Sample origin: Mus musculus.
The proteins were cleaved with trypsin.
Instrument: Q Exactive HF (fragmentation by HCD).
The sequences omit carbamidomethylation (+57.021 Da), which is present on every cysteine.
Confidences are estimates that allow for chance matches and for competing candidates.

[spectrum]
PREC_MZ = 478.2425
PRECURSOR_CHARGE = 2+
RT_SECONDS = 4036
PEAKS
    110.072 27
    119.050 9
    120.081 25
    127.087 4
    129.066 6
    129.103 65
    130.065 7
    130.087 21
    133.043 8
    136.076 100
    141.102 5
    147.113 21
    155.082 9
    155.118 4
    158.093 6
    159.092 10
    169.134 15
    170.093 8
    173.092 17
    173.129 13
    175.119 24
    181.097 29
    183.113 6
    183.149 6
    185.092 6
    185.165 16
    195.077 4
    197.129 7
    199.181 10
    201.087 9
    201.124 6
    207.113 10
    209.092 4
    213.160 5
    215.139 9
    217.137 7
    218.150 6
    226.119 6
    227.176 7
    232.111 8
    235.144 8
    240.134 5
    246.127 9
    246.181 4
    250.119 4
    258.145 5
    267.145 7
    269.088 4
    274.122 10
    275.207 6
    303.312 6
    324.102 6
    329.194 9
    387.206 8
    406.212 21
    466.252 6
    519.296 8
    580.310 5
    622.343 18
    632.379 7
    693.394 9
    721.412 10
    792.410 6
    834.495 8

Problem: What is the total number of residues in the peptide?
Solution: A total of 7 residues.

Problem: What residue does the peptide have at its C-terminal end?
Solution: K, lysine.

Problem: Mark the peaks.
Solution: y1 +K = 147.113, y2 +V = 246.181, y3 +C = 406.212, y4 +I = 519.296, y5 +L = 632.379, y6 +C = 792.410, b2 +YC = 324.102, y1-H2O = 129.103, y1-NH3 = 130.087, int CLI = 387.206, Imm-C(cam) = 133.043, Imm-Y = 136.076

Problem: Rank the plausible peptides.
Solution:
#1 YCLICVK (prob. 99%)
Probably mixed in: AGNNMLLVGVHGPR (3+), giving b2 = 129.066, y1 = 175.119, y3 = 329.194, y4 = 466.252, y6 = 622.343, y7 = 721.412, y8 = 834.495